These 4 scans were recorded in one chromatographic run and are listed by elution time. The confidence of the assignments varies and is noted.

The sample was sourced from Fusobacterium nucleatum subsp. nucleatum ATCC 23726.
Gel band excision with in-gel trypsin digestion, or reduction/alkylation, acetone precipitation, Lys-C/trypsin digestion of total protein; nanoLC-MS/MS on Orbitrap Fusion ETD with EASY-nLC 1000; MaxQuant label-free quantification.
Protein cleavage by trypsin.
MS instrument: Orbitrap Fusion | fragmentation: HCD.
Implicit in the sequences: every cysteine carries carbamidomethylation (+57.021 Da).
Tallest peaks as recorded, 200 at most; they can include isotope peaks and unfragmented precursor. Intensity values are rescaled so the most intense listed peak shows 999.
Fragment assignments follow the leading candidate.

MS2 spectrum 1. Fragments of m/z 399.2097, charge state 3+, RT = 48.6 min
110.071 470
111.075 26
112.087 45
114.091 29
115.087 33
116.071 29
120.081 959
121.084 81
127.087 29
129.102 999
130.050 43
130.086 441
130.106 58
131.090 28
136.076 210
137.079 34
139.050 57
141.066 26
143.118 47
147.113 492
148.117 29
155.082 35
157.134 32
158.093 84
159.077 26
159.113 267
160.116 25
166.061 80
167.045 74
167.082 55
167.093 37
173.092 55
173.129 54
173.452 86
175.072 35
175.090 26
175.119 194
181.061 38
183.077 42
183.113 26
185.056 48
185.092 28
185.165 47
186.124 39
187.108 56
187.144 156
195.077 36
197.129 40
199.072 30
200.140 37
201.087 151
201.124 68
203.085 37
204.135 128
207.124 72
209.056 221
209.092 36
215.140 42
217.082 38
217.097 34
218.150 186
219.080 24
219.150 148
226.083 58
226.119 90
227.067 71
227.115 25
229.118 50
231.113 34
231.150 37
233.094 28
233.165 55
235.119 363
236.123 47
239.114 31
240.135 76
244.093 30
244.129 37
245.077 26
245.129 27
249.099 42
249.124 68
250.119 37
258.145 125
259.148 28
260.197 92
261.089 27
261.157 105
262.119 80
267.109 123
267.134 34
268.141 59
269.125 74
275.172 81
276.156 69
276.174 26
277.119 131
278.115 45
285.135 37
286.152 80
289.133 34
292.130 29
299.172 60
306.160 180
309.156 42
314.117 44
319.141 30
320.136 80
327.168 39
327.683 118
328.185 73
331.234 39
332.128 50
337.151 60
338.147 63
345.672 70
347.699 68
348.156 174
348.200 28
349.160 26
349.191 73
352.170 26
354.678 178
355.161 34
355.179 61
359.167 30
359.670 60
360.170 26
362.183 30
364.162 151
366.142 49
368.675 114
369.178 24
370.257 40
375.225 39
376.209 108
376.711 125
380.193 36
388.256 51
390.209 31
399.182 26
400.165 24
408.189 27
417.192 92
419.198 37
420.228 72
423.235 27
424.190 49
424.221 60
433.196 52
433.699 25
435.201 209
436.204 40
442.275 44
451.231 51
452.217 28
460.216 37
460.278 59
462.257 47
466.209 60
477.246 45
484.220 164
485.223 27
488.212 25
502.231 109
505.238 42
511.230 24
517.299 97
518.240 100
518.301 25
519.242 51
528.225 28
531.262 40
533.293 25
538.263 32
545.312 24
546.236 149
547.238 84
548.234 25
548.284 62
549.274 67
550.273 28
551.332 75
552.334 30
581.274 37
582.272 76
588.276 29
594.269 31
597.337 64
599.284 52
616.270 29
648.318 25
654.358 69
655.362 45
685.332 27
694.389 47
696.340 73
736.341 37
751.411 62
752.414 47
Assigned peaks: 129.10 y1-H2O, 120.08 immonium F, 147.11 y1, 110.07 immonium H, 130.09 y1-NH3, 209.06 b2-H2O, 435.20 int. PHEA, 484.22 b4-H2O, 364.16 int. PHE, 368.68 b6 2+, 502.23 b4, 260.20 y2, 121.08 immonium F M+1, 320.14 int. HEA-H2O, 227.07 b2, 347.70 y6 2+, 597.34 y5, 338.15 int. HEA, 548.28 int. PHEAI, 299.17 y5 2+, 337.15 b3-H2O, 359.67 b6-H2O 2+, 460.28 y4, 130.11 y1-H2O M+1, 433.20 b7 2+, 599.28 b5, 451.23 int. HEAI, 424.19 b7-H2O 2+, 694.39 y6, 436.20 int. PHEA M+1, 331.23 y3, 327.17 a3, 736.34 b6, 581.27 b5-H2O, 355.16 b3, 199.07 a2, 148.12 y1 M+1, 131.09 y1-NH3 M+1, 348.20 y6 2+ M+1, 485.22 b4-H2O M+1, 360.17 b6-H2O 2+ M+1, 111.08 immonium H M+1, 433.70 b7 2+ M+1, 369.18 b6 2+ M+1, 511.23 int. FPHE
Best hit: EN[Ammonia-loss]KFPHEAIK
Confidence in the match: fair
Neutral mass: 1194.607 Da

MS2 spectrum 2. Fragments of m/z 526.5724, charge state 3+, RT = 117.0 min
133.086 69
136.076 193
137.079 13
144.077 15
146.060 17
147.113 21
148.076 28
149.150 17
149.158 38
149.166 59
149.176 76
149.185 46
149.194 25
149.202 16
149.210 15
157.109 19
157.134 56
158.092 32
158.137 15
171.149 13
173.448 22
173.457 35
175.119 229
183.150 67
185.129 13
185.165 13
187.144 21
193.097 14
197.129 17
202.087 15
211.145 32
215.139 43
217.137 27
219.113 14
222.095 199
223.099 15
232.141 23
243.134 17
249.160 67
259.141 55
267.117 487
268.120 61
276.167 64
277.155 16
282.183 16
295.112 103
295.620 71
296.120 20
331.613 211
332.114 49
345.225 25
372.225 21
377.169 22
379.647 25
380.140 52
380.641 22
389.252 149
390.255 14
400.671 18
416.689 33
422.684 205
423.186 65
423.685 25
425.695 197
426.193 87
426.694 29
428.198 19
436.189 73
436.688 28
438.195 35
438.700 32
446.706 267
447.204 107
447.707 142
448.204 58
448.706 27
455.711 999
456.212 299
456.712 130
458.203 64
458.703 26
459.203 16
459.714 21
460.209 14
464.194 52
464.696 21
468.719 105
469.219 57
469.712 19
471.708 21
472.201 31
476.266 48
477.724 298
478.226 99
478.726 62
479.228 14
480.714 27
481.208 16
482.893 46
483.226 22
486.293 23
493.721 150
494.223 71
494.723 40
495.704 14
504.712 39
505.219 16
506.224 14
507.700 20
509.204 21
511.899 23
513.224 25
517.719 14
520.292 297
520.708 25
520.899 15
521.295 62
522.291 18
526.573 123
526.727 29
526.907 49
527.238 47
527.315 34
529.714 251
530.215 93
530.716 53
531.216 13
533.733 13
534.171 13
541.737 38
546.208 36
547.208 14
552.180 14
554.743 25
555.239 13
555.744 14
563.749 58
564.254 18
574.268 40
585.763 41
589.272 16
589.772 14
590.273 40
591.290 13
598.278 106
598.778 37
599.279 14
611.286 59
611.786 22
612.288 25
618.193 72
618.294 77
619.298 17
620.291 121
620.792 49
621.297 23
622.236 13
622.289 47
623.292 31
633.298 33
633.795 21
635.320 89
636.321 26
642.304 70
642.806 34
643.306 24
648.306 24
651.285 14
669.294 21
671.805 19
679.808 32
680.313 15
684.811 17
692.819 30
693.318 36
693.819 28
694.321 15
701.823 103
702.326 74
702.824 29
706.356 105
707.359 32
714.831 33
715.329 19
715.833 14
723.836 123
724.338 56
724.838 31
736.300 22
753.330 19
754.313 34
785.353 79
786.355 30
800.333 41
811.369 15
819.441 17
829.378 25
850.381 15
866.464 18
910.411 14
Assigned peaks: 267.12 a2, 520.29 y4, 175.12 y1, 136.08 immonium Y, 389.25 y3, 526.57 parent 3+, 723.84 y12 2+, 706.36 y6, 295.11 b2, 635.32 y5, 618.29 y5-NH3, 642.30 y11 2+, 276.17 y2, 521.30 y4 M+1, 268.12 a2 M+1, 724.34 y12 2+ M+1, 259.14 y2-NH3, 526.91 parent 3+ M+1, 527.24 parent 3+ M+2, 482.89 y12 3+, 585.76 y10 2+, 642.81 y11 2+ M+1, 633.30 y11-H2O 2+, 714.83 y12-H2O 2+, 158.09 y1-NH3, 707.36 y6 M+1, 724.84 y12 2+ M+2, 636.32 y5 M+1, 643.31 y11 2+ M+2, 483.23 y12 3+ M+1, 372.23 y3-NH3, 633.80 y11-H2O 2+ M+1, 715.33 y12-H2O 2+ M+1, 157.11 y1-H2O, 619.30 y5-NH3 M+1, 819.44 y7, 282.18 int. PIA, 520.90 parent-NH3 3+, 715.83 y12-H2O 2+ M+2, 390.26 y3 M+1, 137.08 immonium Y M+1
Best hit: MYLTDPIADMLTR with a calcium ion in place of two protons (+37.947 Da); the site is not settled
Confidence in the match: good
Protein's organism: Fusobacterium nucleatum
Neutral mass: 1576.695 Da

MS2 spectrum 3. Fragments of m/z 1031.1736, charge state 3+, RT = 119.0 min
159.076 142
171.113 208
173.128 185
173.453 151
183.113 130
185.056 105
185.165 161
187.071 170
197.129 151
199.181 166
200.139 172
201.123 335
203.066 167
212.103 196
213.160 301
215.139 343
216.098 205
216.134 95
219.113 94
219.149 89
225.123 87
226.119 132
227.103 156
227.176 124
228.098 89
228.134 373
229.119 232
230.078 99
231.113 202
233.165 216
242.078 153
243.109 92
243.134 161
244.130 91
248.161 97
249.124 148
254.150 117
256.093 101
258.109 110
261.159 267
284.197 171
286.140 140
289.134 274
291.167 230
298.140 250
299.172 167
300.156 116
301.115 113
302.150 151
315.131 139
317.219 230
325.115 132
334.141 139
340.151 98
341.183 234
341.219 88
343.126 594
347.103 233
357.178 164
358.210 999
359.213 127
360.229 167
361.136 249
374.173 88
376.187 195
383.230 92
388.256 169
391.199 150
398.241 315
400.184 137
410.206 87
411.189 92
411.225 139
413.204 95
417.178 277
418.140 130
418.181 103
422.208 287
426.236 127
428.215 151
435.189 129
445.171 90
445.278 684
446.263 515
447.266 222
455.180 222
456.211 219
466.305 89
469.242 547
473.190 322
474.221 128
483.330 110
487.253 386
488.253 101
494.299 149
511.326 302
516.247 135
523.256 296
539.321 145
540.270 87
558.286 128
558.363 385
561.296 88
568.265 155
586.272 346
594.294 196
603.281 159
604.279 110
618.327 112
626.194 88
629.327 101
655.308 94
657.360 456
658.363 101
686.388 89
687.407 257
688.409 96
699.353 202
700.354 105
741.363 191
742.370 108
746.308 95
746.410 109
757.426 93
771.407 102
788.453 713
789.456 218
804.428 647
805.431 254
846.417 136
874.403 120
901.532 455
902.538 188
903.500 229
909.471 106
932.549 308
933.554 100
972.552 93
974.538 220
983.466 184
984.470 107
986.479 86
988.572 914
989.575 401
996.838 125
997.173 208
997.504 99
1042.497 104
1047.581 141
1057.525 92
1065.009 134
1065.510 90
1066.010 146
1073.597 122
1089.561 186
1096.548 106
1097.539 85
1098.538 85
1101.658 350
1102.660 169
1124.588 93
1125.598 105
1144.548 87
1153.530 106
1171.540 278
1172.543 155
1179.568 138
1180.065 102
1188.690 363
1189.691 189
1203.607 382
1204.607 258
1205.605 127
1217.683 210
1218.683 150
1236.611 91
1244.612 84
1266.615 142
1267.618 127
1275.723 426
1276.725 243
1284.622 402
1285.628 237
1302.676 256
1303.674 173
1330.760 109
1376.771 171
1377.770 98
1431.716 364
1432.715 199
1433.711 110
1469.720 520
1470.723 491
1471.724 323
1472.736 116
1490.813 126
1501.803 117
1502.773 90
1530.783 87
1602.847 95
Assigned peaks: 343.13 b4-H2O, 1469.72 y13, 1470.72 y13 M+1, 1284.62 b24 2+, 1471.72 y13 M+2, 523.26 y5, 422.21 y4, 289.13 y6-NH3 2+, 361.14 b4, 291.17 y3, 456.21 b5-H2O, 594.29 y6, 741.36 y7, 983.47 y9, 203.07 b2, 603.28 b6-H2O, 242.08 b3-H2O, 1066.01 y20 2+ M+2, 1065.01 y20 2+, 474.22 b5, 1472.74 y13 M+3, 604.28 b6-H2O M+1, 742.37 y7 M+1, 984.47 y9 M+1, 1096.55 y10, 185.06 b2-H2O, 216.13 y2-H2O, 1065.51 y20 2+ M+1, 540.27 y10-NH3 2+
Best hit: DSGTLFLDLGANSDSKPEFLNQFATMGSK selected as M+1
Confidence in the match: good
Elemental formula: C135H208N34O47S
Theoretical neutral mass: 3089.4652 Da
Share of listed intensity explained: 16%
Protein's organism: Fusobacterium nucleatum
Neutral mass: 3090.499 Da (M+1 peak)

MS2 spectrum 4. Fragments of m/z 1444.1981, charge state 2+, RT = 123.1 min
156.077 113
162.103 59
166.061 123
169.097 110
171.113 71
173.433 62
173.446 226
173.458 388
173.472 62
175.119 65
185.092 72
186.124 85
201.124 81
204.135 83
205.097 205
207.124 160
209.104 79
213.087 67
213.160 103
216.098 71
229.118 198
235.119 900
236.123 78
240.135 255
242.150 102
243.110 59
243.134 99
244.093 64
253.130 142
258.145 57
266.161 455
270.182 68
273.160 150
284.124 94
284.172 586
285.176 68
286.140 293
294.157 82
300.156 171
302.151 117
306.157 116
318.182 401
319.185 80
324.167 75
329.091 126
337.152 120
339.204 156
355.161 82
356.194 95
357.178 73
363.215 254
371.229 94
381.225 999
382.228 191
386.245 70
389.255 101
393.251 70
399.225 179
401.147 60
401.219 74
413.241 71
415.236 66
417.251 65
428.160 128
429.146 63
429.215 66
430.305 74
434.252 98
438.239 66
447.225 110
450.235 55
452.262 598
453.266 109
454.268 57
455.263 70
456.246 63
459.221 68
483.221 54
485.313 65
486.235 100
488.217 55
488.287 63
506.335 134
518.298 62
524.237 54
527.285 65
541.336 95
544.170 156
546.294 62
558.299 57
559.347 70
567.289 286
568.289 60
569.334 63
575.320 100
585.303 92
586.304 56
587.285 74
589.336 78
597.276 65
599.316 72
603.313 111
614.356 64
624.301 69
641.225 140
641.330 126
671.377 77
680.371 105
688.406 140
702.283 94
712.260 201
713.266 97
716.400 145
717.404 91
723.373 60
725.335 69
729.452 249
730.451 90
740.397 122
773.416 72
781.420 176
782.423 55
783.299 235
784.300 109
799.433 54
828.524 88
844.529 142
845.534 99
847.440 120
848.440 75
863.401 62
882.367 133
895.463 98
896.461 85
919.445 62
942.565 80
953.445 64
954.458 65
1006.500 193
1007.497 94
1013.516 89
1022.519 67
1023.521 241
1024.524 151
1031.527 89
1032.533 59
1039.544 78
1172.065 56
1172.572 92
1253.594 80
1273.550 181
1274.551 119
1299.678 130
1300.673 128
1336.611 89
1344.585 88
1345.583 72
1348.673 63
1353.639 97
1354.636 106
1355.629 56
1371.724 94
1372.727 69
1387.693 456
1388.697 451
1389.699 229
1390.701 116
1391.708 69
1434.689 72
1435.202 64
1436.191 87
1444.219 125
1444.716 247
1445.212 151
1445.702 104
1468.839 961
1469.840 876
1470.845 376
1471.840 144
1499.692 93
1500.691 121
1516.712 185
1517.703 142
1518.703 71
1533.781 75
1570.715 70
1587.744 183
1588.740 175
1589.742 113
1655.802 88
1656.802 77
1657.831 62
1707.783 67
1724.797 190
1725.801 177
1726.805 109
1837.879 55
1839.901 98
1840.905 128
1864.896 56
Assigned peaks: 381.23 y3, 452.26 y4, 284.17 y2, 266.16 y2-H2O, 318.18 b3, 286.14 int. VEG, 567.29 y5, 363.22 y3-H2O, 1023.52 y9, 205.10 b2, 1006.50 y9-NH3, 382.23 y3 M+1, 1724.80 y15, 1516.71 y13, 1587.74 y14, 399.23 int. GIVE, 1725.80 y15 M+1, 781.42 y7, 1588.74 y14 M+1, 300.16 int. EGL, 1024.52 y9 M+1, 716.40 b7, 1517.70 y13 M+1, 688.41 a7, 1299.68 b12, 1300.67 b12 M+1, 1500.69 y13-NH3 M+1, 847.44 b8, 302.15 int. GLM, 306.16 int. APH, 1589.74 y14 M+2, 603.31 b6, 447.23 int. LMTT, 453.27 y4 M+1, 1726.81 y15 M+2, 1354.64 y12 M+1, 680.37 y6, 389.26 a4, 575.32 a6, 434.25 y4-H2O, 895.46 y8, 1353.64 y12, 284.12 int. DAP, 1007.50 y9-NH3 M+1, 1499.69 y13-NH3, 585.30 b6-H2O, 717.40 b7 M+1, 1031.53 b10-H2O, 1336.61 y12-NH3, 896.46 y8 M+1, 1253.59 b23 2+, 319.19 b3 M+1, 1533.78 b14, 848.44 b8 M+1, 1518.70 y13 M+2, 1570.72 y14-NH3, 285.18 y2 M+1, 270.18 int. GIV, 1707.78 y15-NH3, 417.25 b4, 546.29 b5, 518.30 a5, 919.45 y16 2+, 568.29 y5 M+1, 1032.53 b10-H2O M+1, 454.27 y4 M+2, 586.30 b6-H2O M+1, 1355.63 y12 M+2, 1837.88 y16, 782.42 y7 M+1
Best hit: FGIVEGLMTTIHAYTNDQNTLDAPHK selected as M+1
Confidence in the match: good
Elemental formula: C127H196N34O41S
Theoretical neutral mass: 2885.4018 Da
Share of listed intensity explained: 40%
Protein's organism: Fusobacterium nucleatum
Neutral mass: 2886.382 Da (M+1 peak)